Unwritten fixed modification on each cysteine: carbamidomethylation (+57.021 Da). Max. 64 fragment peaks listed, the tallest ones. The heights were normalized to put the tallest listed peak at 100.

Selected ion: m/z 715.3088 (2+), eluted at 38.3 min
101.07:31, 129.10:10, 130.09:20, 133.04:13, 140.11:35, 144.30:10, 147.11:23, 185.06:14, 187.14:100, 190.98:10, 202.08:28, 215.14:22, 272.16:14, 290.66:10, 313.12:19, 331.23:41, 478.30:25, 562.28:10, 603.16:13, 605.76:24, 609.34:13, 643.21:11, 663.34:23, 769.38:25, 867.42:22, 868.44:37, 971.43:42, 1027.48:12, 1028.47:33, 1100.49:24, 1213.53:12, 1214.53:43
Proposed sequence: SNQESDCMFK[Propionyl]K [90%]
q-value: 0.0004
Protein: Glycerol-3-phosphate phosphatase (Pgp, Q8CHP8)
Organism: Mus musculus
Stretches of unproven order: S1-N2, S5-D6
Fragment assignments:
- imm Q, 101.07
- y1-H2O, 129.10
- y1-NH3, 130.09
- imm C(cam), 133.04
- y1, 147.11
- b2-NH3, 185.06
- b2, 202.08
- b3-NH3, 313.12
- y2, 331.23
- y3, 478.30
- y9-H2O++, 605.76
- y4, 609.34
- y5, 769.38
- y7, 971.43
- y8, 1100.49

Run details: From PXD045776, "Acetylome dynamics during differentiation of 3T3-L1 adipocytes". The sample was obtained from Mus musculus. Sample conditions: strain: 3T3-L1; material: differentiating adipocyte cells; extract: acetyl-lysine peptide immunoaffinity enrichment. The digesting enzyme was trypsin. Instrument = Q Exactive HF.